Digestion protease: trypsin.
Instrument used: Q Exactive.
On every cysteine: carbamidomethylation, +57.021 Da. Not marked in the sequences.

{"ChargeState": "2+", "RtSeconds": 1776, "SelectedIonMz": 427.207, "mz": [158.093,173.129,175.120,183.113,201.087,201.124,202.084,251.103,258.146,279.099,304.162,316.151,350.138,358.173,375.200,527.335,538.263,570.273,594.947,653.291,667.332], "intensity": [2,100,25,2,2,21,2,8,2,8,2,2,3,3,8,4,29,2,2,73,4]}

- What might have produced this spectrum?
  SIDYAER - 0.99

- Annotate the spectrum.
  y(1)	175.120
y(2)	304.162
y(3)	375.200
y(4)	538.263
y(5)	653.291
b(2)	201.124
b(3)	316.151
y(1)-NH3	158.093
y(3)-NH3	358.173
b(2)-H2O	183.113
a(2)	173.129
AE internal	201.087
DY-CO internal	251.103
DY internal	279.099
DYA internal	350.138

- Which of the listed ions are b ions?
  b2 and b3.

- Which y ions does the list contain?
  y1, y2, y3, y4 and y5.